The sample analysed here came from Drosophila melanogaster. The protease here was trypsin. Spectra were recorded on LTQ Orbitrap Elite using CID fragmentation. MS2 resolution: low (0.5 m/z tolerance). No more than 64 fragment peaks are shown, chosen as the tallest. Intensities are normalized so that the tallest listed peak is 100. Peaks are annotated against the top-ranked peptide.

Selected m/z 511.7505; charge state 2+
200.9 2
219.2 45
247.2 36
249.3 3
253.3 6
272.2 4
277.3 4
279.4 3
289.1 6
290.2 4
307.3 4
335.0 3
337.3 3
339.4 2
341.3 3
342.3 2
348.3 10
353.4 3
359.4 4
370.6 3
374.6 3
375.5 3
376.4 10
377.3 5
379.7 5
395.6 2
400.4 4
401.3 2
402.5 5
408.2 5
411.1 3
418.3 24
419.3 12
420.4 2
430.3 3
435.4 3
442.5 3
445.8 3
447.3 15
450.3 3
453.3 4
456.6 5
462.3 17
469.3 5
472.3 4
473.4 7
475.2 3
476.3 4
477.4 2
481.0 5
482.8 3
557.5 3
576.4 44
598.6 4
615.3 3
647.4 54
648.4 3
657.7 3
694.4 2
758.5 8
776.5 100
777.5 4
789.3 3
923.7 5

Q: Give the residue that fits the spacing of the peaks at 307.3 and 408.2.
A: The match is threonine (T): gap 100.9, residue mass 101.0.

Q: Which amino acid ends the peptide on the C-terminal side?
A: K = lysine.

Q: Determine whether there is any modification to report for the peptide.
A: Yes - carbamidomethylation on C8.

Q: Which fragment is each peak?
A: 307.3 y2, 408.2 y3, 576.4 y5, 647.4 y6, 776.5 y7, 462.3 y8++, 247.2 b2, 376.4 b3, 447.3 b4, 615.3 b6, 758.5 y7-H2O, 219.2 a2, 348.3 a3, 648.4 y6 M+1, 777.5 y7 M+1

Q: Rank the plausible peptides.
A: VFEAAPTC(cam)K
Chance of being right: 98%

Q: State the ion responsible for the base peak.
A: m/z: 776.5 | Ion: y7 | Description: the last 7 residues (EAAPTCK), charge 1+

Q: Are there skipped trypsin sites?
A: None present.

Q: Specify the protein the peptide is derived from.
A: Period circadian protein (per, P07663), residues 504 to 512.